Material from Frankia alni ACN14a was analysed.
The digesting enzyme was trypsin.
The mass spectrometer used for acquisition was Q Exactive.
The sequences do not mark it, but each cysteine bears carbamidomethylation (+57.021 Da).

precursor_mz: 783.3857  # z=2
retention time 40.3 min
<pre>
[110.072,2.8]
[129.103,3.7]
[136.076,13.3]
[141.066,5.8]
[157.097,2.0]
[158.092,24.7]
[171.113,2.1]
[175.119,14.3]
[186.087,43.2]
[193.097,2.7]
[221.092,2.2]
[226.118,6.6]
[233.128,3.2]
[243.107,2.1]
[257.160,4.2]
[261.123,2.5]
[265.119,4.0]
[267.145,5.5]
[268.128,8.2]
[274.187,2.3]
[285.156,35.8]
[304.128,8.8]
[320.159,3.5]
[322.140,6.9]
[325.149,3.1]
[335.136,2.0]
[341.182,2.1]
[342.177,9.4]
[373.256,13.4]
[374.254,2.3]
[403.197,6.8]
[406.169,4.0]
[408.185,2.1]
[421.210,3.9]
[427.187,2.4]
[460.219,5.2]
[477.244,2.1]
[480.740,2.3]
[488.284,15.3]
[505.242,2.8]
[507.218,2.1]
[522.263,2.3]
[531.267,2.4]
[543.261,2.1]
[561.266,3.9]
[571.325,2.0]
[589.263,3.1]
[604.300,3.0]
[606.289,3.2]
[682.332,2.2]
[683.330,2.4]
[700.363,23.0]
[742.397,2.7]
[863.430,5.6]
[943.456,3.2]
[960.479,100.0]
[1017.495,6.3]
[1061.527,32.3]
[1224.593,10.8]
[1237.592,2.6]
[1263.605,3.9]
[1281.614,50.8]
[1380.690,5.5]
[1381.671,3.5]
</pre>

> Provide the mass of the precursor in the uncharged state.
Taking the proton mass 1.00728 off the m/z and then multiplying by 2 gives 1564.757 Da.

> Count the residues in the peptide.
Length: 14 residues.

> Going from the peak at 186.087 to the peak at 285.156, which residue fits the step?
The gap equals 99.069 and corresponds to valine (V), which has a residue mass of 99.068.

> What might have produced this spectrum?
1. NAVGYTPYPDDVVR [99%]

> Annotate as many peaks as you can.
129.103: internal VG-CO, 136.076: Imm-Y, 157.097: internal VG, 158.092: a2, 171.113: internal AV, 175.119: y1, 186.087: b2, 193.097: internal GY-CO, 221.092: internal GY, 233.128: internal PY-CO, 257.160: a3, 261.123: internal PY, 265.119: internal YT, 267.145: b3-H2O, 268.128: b3-NH3, 274.187: y2, 285.156: b3, 304.128: internal GYT-H2O, 320.159: internal VGY, 322.140: internal GYT, 325.149: b4-NH3, 342.177: b4, 373.256: y3, 421.210: internal VGYT, 477.244: a5, 480.740: y8 2+, 488.284: y4, 505.242: b5, 522.263: y9-H2O 2+, 531.267: y9 2+, 589.263: b6-NH3, 606.289: b6, 682.332: y12-NH3 2+, 683.330: y6-NH3, 700.363: y6, 863.430: y7, 943.456: y8-NH3, 960.479: y8, 1061.527: y9, 1224.593: y10, 1263.605: y11-H2O, 1281.614: y11, 1380.690: y12